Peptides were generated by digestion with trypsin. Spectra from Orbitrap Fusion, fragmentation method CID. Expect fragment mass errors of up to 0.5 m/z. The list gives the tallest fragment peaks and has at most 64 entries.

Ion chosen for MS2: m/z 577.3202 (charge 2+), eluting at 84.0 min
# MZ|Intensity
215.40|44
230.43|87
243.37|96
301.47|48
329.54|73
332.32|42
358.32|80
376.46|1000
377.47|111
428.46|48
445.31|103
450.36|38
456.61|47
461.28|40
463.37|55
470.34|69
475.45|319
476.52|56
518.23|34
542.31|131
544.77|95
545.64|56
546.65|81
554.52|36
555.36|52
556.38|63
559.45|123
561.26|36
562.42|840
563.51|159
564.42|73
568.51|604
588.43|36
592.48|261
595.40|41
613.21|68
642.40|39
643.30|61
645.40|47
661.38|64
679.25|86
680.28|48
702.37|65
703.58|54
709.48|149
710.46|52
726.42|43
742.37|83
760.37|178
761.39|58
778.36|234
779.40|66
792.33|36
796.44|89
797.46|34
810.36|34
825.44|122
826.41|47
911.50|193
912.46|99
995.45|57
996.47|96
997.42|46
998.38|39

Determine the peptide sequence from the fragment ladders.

A precursor at m/z 577.3202 with charge 2+ means a neutral mass of 1152.626 Da.

Reading the y ions from the C-terminus, with water plus a proton (19.018) as the start:
y1 376.46: +357.44 = K(+229.16)
y2 475.45: +98.99 = V
y3 562.42: +86.97 = S
y4 709.48: +147.06 = F
y5 796.44: +86.96 = S
y6 911.50: +115.06 = D
Whole peptide (MH+) minus the last y ion: 242.13 = a gap that could be E + L/I, or N + Q

b ions, from the N-terminus, starting at a proton (1.007):
b2 243.37: +242.36 = a gap that could be E + L/I, or N + Q
b4 445.31: +201.94 = a gap that could be A + M, or D + S, or T + T
b5 592.48: +147.17 = F
b6 679.25: +86.77 = S
b7 778.36: +99.11 = V
Last b ion to whole peptide (MH+, less water): 357.26 = K(+229.16)

Sequence with mass gaps: <242.36>DSFSVK(tmt).

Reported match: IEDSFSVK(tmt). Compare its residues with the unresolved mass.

IE accounts for the 242.36 gap (calc. 242.127).
Calculated mass 1152.623 Da; observed 1152.626 Da.

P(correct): 99%
Peaks accounted for:
243.37 b2+
376.46 y1+
377.47 y1+ 13C
445.31 b4+
475.45 y2+
476.52 y2+ 13C
562.42 y3+
563.51 y3+ 13C
568.51 precursor-H2O++
592.48 b5+
661.38 b6-H2O+
679.25 b6+
680.28 b6+ 13C
709.48 y4+
710.46 y4+ 13C
760.37 b7-H2O+
761.39 b7-H2O+ 13C
778.36 b7+
779.40 b7+ 13C
796.44 y5+
797.46 y5+ 13C
911.50 y6+
912.46 y6+ 13C